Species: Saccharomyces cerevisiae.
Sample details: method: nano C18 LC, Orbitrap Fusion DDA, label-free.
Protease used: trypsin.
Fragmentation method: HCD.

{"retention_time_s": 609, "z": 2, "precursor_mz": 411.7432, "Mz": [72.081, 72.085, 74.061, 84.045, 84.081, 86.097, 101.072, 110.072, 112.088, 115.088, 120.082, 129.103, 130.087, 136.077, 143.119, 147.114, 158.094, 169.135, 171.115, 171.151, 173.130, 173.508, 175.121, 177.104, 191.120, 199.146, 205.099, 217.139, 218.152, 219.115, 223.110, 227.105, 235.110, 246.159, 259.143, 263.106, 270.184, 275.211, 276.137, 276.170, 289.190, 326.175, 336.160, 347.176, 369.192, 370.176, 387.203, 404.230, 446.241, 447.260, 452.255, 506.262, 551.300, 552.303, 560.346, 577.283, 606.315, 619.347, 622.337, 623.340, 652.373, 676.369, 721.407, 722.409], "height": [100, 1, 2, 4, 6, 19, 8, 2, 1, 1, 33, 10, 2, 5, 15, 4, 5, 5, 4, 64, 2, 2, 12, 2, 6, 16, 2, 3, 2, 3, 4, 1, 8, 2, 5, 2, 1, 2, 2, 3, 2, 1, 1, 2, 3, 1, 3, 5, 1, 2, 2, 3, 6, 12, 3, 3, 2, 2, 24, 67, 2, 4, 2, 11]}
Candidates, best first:
1. GIVTYAAK | moderate
Identified fragments: {"y1": 147.114, "y2": 218.152, "y3": 289.190, "y4": 452.255, "y6": 652.373, "b2": 171.115, "b3": 270.184, "b7": 676.369, "y1-H2O": 129.103, "y1-NH3": 130.087, "a2": 143.119, "int(TYA)": 336.160, "V immonium": 72.081, "T immonium": 74.061, "K-NH3 immonium": 84.081, "L/I immonium": 86.097, "Y immonium": 136.077}